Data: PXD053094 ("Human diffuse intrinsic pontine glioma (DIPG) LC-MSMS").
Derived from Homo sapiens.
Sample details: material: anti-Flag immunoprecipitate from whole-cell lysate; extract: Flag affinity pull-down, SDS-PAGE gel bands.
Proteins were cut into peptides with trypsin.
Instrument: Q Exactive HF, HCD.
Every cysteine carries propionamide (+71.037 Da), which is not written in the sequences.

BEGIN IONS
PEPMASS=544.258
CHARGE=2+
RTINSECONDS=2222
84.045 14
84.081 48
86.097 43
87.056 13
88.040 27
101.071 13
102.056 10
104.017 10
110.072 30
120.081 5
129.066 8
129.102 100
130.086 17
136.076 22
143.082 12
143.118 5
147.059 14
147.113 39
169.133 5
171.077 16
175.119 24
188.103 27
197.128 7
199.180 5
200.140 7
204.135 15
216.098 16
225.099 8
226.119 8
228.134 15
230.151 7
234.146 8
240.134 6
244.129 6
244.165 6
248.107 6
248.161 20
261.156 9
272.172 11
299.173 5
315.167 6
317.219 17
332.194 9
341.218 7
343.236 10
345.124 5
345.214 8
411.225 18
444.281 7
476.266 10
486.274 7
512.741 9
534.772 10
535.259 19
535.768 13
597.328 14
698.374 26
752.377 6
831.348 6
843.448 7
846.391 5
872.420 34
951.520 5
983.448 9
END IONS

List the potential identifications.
{"NTCTSVYTK": "confident, 99%"}

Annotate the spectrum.
ion	m/z
y1	147.113
y2	248.161
y3	411.225
y5	597.328
y6	698.374
y7	872.420
b2	216.098
y1-18	129.102
y1-17	130.086
y2-18	230.151
a1	87.056
a2	188.103
precursor-18(2+)	535.259
immonium K-17	84.081
immonium Y	136.076

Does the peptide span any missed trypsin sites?
No missed cleavages.

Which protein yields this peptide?
DNA-dependent protein kinase catalytic subunit (PRKDC, P78527), residues 109 to 117.